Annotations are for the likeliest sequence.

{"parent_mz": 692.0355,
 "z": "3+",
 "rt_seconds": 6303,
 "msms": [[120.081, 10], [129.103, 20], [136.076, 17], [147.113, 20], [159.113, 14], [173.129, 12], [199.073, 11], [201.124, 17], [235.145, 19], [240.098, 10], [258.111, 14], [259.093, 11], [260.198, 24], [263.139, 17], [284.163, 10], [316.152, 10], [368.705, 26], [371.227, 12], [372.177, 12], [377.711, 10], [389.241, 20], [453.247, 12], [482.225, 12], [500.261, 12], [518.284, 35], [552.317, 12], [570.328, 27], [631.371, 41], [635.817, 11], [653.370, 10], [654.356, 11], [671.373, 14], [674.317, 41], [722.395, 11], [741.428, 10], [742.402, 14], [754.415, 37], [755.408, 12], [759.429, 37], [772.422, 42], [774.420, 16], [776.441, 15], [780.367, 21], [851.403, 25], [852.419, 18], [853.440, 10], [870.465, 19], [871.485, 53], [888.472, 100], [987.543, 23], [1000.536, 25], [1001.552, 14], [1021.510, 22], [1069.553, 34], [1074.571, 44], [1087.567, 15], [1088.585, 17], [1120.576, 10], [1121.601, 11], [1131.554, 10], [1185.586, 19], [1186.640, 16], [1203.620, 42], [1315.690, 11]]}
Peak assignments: y1 +K = 147.113; y2 +L = 260.198; y3 +E = 389.241; y4 +E = 518.284; y5 +L = 631.371; y6 +Q = 759.429; y7 +E = 888.472; y8 +V = 987.543; y9 +S = 1074.571; y10 +E = 1203.620; b6 = 570.328; b7 +T = 671.373; b8 +T = 772.422; b9 +V = 871.485; b10 +E = 1000.536; b11 +S = 1087.567; b12 +V = 1186.640; b13 +E = 1315.690; y1-H2O = 129.103; y3-H2O = 371.227; y6-NH3 = 742.402; y7-H2O = 870.465; b5-H2O = 453.247; b6-H2O = 552.317; b7-H2O = 653.370; b7-NH3 = 654.356; b8-H2O = 754.415; b8-H2O++ = 377.711; b11-H2O = 1069.553; int TV-CO = 173.129; int TV = 201.124; int EQ-H2O = 240.098; int EQ = 258.111; int EE = 259.093; int VES = 316.152; int LEE = 372.177
What it could be: {"KSGPTVTTVESVEQLEELK": 0.99}
Molecular formula: C89H152N22O34; Calculated monoisotopic mass: 2073.0841 Da; Source protein: Protein disulfide-isomerase 1 (pdi-1, Q17967); Stretches of unproven order: K1-V6

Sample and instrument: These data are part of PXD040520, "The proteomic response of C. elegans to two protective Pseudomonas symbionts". Sample: Caenorhabditis elegans. Sample details: material: whole body; genotype: wild type; treatment: Escherichia coli OP50 (control); time: 12 h post L4 (young adult); medium: peptone-free medium plates. Digestion was done with trypsin. Instrument: Orbitrap Fusion Lumos, HCD.